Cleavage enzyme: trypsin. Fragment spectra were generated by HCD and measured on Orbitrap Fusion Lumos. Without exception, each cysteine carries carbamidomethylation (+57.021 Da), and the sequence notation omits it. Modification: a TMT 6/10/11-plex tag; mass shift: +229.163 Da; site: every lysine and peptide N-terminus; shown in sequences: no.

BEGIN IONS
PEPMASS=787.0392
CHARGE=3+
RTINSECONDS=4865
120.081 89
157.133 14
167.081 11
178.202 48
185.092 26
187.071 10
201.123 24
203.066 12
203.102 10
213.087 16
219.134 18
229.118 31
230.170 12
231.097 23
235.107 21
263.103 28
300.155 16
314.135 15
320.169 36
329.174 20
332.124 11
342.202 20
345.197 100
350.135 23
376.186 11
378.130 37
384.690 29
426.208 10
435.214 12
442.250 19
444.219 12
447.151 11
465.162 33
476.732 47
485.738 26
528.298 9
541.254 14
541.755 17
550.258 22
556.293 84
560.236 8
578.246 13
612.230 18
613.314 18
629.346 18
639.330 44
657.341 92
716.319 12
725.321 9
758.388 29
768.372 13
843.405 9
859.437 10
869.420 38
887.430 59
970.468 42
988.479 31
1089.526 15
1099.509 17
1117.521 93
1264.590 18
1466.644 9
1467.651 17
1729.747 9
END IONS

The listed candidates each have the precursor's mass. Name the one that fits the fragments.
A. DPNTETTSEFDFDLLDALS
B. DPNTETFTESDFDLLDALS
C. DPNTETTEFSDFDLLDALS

C

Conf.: 99%
What each peak is:
immonium F: 120.08
int. TT-H2O: 185.09
int. DA: 187.07
y(2)-H2O: 201.12
int. SD: 203.07
int. TT: 203.10
int. TE-H2O: 213.09
y(2): 219.13
int. DL: 229.12
whole tag: 230.17
int. TE: 231.10
int. FS: 235.11
int. DF: 263.10
int. LDA: 300.16
int. FSD-H2O: 332.12
int. DLL: 342.20
b(1): 345.20
int. FSD: 350.14
int. FDL: 376.19
int. DFD: 378.13
b(2): 442.25
int. SDFD: 465.16
a(3): 528.30
b(3): 556.29
a(4): 629.35
b(4)-H2O: 639.33
b(4): 657.34
b(5)-H2O: 768.37
a(6): 859.44
b(6)-H2O: 869.42
b(6): 887.43
b(7)-H2O: 970.47
b(7): 988.48
a(8): 1089.53
b(8)-H2O: 1099.51
b(8): 1117.52
b(9): 1264.59
b(11): 1466.64